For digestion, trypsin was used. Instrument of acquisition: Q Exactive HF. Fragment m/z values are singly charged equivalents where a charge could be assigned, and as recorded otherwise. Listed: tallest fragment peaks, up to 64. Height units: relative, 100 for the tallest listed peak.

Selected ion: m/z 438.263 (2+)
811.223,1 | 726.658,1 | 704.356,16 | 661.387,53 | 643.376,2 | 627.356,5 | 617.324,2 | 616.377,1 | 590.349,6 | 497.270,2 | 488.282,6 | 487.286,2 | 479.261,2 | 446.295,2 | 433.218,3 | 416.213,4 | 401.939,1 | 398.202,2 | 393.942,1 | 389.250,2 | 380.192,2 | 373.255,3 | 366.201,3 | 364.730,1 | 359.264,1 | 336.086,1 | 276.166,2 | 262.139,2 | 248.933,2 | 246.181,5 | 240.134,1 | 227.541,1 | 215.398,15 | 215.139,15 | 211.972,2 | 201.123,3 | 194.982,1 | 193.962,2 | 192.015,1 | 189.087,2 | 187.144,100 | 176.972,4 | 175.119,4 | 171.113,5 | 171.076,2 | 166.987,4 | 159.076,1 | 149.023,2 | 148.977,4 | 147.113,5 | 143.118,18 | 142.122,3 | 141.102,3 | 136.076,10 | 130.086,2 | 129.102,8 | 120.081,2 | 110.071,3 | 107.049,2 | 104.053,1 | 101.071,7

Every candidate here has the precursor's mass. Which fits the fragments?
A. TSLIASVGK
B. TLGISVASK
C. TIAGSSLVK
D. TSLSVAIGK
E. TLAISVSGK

C
Matched b and y fragment ions: 2 for A, 3 for B, 7 for C, 2 for D and 4 for E.

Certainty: very high
Assigned peaks:
147.11 → y1
246.18 → y2
359.26 → y3
446.30 → y4
590.35 → y6
661.39 → y7
215.14 → b2
129.10 → y1-H2O
130.09 → y1-NH3
643.38 → y7-H2O
187.14 → a2
201.12 → internal SL